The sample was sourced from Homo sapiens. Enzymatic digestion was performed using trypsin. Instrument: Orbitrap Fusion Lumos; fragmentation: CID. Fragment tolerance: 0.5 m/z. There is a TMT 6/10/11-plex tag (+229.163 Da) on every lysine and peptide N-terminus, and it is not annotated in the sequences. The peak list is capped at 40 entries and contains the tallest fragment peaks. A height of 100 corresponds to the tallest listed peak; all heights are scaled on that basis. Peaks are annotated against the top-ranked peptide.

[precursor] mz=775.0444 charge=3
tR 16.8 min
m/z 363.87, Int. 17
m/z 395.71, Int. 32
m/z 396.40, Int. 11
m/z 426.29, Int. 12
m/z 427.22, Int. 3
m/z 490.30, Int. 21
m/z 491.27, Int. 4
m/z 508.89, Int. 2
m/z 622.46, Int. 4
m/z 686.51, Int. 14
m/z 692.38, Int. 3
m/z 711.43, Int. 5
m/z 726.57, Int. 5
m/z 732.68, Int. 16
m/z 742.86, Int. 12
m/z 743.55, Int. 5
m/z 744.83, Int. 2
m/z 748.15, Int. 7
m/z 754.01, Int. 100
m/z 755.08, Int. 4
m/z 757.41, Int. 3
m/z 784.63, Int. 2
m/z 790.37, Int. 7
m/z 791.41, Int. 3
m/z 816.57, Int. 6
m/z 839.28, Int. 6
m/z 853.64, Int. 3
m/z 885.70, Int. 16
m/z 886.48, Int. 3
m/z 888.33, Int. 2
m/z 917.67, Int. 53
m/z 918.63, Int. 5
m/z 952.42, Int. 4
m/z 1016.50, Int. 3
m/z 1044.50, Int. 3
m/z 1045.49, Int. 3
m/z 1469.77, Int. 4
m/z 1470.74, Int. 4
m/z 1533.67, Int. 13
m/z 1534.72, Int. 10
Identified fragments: {"y7": 839.28, "y8 +I": 952.42, "y13": 1533.67, "b5": 790.37, "b5^2": 395.71, "b7 +PE": 1016.50, "b7^2": 508.89, "b9^2 +VQ": 622.46, "b10^2 +Q": 686.51, "b11^2 +I": 742.86, "b5 isotope": 791.41, "y13 isotope": 1534.72}
Proposed sequence: RAM[Oxidation]ADPEVQQIMSDPAM[Dioxidation]R [less likely]; RAM[Oxidation]ADPEVQQIM[Dioxidation]SDPAMR [less likely]
Measured neutral mass: 2322.111 Da